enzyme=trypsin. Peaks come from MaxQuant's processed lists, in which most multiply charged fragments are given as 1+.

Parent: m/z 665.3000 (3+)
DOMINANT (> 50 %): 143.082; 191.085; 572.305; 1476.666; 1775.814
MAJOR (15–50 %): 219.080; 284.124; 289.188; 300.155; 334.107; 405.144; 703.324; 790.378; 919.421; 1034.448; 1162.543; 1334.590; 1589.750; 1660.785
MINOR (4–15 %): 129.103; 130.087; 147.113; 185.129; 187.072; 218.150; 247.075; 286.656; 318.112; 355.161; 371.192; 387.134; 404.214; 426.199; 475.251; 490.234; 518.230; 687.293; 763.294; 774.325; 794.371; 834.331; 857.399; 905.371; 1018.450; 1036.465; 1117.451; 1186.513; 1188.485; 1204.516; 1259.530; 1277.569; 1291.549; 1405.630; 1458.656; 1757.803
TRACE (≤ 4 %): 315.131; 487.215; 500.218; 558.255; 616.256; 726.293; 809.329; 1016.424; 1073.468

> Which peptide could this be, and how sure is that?
SMDALAAGDKDESMPADAAK - 0.99

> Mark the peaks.
147.113 y1 | 218.150 y2 | 289.188 y3 | 404.214 y4 | 475.251 y5 | 572.305 y6 | 286.656 y6(2+) | 790.378 y8 | 919.421 y9 | 1034.448 y10 | 1162.543 y11 | 1277.569 y12 | 1334.590 y13 | 1405.630 y14 | 703.324 y14(2+) | 1476.666 y15 | 1589.750 y16 | 1660.785 y17 | 1775.814 y18 | 219.080 b2 | 334.107 b3 | 405.144 b4 | 518.230 b5 | 1204.516 b12 | 1291.549 b13 | 129.103 y1-H2O | 130.087 y1-NH3 | 1458.656 y15-H2O | 1757.803 y18-H2O | 387.134 b4-H2O | 500.218 b5-H2O | 1186.513 b12-H2O | 191.085 a2 | 490.234 a5 | 143.082 AA internal | 185.129 AL internal | 187.072 DA internal | 247.075 MD internal | 284.124 PAD internal | 300.155 DAL internal | 315.131 AAGD internal | 318.112 MDA internal | 355.161 PADA internal | 371.192 DALA internal | 426.199 PADAA internal

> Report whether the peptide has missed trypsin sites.
1 in total, after K10.

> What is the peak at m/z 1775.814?
Peak m/z 1775.814 -> y18: the last 18 residues (DALAAGDKDESMPADAAK), charge 1+.

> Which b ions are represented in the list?
b2, b3, b4, b5, b12 and b13.

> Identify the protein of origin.
Protein 4.1 homolog isoform X1 (LOC113494423, A0A7E5VJS5, Trichoplusia ni), residues 366 to 385.